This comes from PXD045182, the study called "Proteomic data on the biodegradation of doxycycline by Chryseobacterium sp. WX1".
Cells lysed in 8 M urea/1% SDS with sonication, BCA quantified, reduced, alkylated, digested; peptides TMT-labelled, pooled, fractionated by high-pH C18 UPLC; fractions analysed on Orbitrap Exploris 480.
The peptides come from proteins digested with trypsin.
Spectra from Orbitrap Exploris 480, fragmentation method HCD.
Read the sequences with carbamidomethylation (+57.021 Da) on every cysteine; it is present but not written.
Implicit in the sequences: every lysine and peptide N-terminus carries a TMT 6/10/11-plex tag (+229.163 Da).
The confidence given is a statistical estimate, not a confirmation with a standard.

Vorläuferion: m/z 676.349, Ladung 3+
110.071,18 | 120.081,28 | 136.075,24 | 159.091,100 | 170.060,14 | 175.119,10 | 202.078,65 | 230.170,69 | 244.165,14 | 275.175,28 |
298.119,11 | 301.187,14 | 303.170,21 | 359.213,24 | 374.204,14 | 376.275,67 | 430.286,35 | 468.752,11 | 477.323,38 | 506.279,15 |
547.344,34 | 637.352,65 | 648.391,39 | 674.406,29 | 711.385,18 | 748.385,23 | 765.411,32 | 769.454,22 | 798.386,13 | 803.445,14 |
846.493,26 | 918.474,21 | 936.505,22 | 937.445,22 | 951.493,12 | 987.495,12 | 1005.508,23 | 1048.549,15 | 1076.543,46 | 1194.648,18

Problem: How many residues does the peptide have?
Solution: It has 13 residues.

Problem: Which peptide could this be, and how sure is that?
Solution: VTPFEDSAWQCTK (prob. 0.99)

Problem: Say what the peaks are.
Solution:
120.081: imm F
159.091: imm W
230.170: tag ion
374.204: y4-H2O++
376.275: y1+
430.286: b2+
477.323: y2+
637.352: y3+
674.406: b4+
748.385: y4-NH3+
765.411: y4+
803.445: b5+
918.474: b6+
951.493: y5+
987.495: b7-H2O+
1005.508: b7+
1048.549: a8+
1076.543: b8+

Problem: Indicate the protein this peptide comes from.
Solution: Glycosidase (EG352_16030, A0AAD0YXK5, Chryseobacterium indologenes), residues 199 to 211; number of other genes with the same peptide: 2.

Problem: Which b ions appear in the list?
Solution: b2, b4, b5, b6, b7 and b8.

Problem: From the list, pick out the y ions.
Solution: y1, y2, y3, y4 and y5.